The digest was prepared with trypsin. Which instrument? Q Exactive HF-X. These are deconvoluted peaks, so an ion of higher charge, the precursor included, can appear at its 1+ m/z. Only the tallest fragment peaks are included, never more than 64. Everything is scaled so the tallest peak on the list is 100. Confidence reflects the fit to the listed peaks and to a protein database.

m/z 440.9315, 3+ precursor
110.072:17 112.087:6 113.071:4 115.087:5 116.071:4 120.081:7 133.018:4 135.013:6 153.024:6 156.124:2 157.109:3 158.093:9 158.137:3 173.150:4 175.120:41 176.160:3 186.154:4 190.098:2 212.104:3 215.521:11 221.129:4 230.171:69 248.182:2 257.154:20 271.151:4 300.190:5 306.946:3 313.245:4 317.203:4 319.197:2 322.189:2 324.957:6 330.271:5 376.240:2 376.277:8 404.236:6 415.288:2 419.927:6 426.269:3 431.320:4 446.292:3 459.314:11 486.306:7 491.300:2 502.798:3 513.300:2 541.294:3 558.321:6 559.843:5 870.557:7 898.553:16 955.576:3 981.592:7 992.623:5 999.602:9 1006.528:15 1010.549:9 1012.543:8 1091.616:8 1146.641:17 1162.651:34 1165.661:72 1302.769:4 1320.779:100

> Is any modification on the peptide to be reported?
Yes, it has a TMT 6/10/11-plex tag on the N-terminus and a TMT 6/10/11-plex tag on K4.

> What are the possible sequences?
1. [TMT6plex]-SSHK[TMT6plex]TFR	99%

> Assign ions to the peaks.
y1 +R (175.120), y2 +F (322.189), y6²⁺ (502.798), b1 +[TMT6plex]-S (317.203), b2 +S (404.236), b3 +H (541.294), b3²⁺ (271.151), b4 +K[TMT6plex] (898.553), b5 +T (999.602), y1-H2O (157.109), y1-NH3 (158.093), b5-H2O (981.592), b5-H2O²⁺ (491.300), a2 (376.240), a3 (513.300), a4 (870.557), parent (1320.779), Imm-H (110.072), Imm-R-NH3 (112.087), Imm-F (120.081), tag ion (230.171)

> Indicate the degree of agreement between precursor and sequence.
Taking 440.9311 as the calculated m/z, the error equals +0.8 ppm.

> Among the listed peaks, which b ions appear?
b1, b2, b3, b4 and b5.